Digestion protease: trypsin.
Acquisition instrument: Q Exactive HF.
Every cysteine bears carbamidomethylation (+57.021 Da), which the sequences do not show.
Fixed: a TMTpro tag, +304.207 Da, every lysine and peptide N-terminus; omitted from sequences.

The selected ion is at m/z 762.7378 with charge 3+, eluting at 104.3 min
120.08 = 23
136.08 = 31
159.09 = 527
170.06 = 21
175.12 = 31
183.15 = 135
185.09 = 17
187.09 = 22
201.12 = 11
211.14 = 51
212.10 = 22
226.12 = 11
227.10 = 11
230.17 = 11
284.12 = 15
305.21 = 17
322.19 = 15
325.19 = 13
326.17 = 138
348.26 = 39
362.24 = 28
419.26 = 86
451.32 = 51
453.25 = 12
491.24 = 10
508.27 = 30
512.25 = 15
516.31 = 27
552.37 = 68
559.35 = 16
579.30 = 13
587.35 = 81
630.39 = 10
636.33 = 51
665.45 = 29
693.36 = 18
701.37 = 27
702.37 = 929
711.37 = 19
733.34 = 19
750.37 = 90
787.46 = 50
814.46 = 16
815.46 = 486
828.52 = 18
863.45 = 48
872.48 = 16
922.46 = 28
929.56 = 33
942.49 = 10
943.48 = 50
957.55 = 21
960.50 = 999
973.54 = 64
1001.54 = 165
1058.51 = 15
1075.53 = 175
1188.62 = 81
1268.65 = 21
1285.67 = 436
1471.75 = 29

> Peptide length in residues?
18 residues in total.

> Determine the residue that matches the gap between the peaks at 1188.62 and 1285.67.
Gap 97.05: proline (P), residue mass 97.05.

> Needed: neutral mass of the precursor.
2285.192 Da, calculated as (m/z − 1.00728) × 3.

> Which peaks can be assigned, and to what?
960.50 [y8], 702.37 [b5], 159.09 [imm. W], 815.46 [b6], 1285.67 [y11], 1075.53 [y9], 1001.54 [b7], 326.17 [internal-PLD], 183.15 [internal-PL-CO], 750.37 [y6], 419.26 [b2], 587.35 [b4], 1188.62 [y10], 973.54 [a7], 636.33 [y5], 211.14 [internal-PL], 943.48 [y8-NH3], 787.46 [a6], 863.45 [y7], 175.12 [y1], 508.27 [y3], 1471.75 [y12], 362.24 [b1], 516.31 [b3], 120.08 [imm. F], 1268.65 [y11-NH3], 733.34 [y6-NH3], 305.21 [intact tag], 559.35 [a4], 322.19 [y2], 512.25 [internal-DIWP], 1058.51 [y9-NH3], 284.12 [internal-PAD], 325.19 [internal-PLN], 579.30 [y4], 453.25 [internal-PLNGA], 226.12 [internal-GPA], 491.24 [y3-NH3]

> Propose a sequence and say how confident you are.
GGPADIWPLDPLNGAWFR
Confidence: confident

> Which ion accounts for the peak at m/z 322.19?
That peak, m/z 322.19, is y2: the last 2 residues (FR), charge 1+.

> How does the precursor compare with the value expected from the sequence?
Calculated m/z 762.7379 implies an error of -0.1 ppm.

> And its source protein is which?
N-acylethanolamine-hydrolyzing acid amidase (Naaa, Q5KTC7), residues 271 to 288.